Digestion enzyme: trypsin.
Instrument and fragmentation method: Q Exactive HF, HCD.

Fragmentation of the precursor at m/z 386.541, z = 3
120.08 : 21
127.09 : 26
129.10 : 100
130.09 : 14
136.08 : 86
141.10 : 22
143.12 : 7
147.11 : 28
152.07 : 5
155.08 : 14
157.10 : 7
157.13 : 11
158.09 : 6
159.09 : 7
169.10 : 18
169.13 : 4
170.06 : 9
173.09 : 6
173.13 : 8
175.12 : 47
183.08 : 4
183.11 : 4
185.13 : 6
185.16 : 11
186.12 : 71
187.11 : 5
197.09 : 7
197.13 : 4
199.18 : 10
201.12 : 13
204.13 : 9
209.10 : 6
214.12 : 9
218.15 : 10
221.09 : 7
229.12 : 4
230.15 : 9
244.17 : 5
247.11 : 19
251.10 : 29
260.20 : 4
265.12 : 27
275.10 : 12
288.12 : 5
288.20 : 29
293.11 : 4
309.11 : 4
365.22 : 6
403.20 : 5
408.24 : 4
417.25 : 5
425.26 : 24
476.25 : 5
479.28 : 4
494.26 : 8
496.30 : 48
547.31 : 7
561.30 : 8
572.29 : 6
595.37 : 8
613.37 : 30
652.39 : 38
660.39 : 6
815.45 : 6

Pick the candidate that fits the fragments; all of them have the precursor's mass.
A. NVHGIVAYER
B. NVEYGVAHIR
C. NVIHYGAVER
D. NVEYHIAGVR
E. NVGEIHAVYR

Candidate B: NVEYGVAHIR. The b and y ion matches total 2 for A, 8 for B, 2 for C, 5 for D and 2 for E.

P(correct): 0.99
Annotated peaks:
175.12: y1
288.20: y2
425.26: y3
496.30: y4
595.37: y5
652.39: y6
815.45: y7
214.12: b2
158.09: y1-NH3
479.28: y4-NH3
197.09: b2-NH3
186.12: a2
136.08: imm(Y)